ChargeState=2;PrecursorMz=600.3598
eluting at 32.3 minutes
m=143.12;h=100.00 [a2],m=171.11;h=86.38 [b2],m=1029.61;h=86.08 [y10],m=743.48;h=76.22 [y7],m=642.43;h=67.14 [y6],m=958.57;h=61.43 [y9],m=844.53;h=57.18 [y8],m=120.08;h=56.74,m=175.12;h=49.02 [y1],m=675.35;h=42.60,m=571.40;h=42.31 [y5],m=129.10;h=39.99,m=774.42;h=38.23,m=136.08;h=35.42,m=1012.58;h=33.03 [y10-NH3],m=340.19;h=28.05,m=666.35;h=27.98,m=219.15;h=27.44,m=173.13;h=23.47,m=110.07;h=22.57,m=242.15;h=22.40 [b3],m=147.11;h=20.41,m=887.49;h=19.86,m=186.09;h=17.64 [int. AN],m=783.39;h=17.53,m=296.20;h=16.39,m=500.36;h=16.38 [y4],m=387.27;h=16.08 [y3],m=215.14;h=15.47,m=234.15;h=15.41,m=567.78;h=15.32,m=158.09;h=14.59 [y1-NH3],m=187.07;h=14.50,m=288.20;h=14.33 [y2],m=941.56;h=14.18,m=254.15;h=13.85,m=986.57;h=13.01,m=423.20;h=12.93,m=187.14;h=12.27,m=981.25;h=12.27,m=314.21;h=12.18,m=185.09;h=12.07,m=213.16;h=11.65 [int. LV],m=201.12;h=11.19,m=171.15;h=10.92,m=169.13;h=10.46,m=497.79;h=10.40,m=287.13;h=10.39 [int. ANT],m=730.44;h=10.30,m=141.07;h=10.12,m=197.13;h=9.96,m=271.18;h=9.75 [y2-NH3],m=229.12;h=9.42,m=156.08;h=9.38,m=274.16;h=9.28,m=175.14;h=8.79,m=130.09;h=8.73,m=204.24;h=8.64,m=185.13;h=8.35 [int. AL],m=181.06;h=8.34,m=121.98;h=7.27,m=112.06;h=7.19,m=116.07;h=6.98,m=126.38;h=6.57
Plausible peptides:
1. AVANTTAALVLR (confidence 0.99)
Chemical formula: C52H94N16O16; Theoretical neutral mass: 1198.7034 Da; Precursor mass error: +1.4 ppm; Share of listed intensity explained: 52%; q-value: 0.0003; Stretches of unproven order: A1-V2

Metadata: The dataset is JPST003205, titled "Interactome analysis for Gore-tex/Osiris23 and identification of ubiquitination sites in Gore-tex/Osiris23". Organism of origin: Drosophila melanogaster. Sample conditions: strain: Schneider 2 (S2) cells; material: cultured cells; medium: Sf-900II serum-free medium. The enzyme used for digestion was trypsin.